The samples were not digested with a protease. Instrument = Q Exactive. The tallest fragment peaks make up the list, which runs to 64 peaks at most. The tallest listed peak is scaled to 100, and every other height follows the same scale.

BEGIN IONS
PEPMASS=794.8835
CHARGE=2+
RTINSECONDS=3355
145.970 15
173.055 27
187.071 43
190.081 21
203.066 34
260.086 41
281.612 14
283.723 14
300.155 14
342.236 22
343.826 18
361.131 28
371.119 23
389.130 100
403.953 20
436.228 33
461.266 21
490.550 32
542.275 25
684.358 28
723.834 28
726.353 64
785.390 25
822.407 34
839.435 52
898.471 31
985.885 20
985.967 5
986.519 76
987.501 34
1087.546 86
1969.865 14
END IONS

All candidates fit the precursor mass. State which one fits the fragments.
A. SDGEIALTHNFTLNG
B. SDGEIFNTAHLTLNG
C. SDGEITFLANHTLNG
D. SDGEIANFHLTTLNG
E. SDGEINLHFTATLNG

Selected: C, SDGEITFLANHTLNG. Series b and y, matched ions: 5 for A, 5 for B, 8 for C, 5 for D and 5 for E.

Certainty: 0.99
Peak assignments:
ion	m/z
y2-NH3	173.055
internal GE	187.071
y2	190.081
b2	203.066
b3	260.086
internal GEI	300.155
b4-H2O	371.119
b4	389.130
internal LANH	436.228
y7	726.353
y8-NH3	822.407
y8	839.435
y9	986.519
y10	1087.546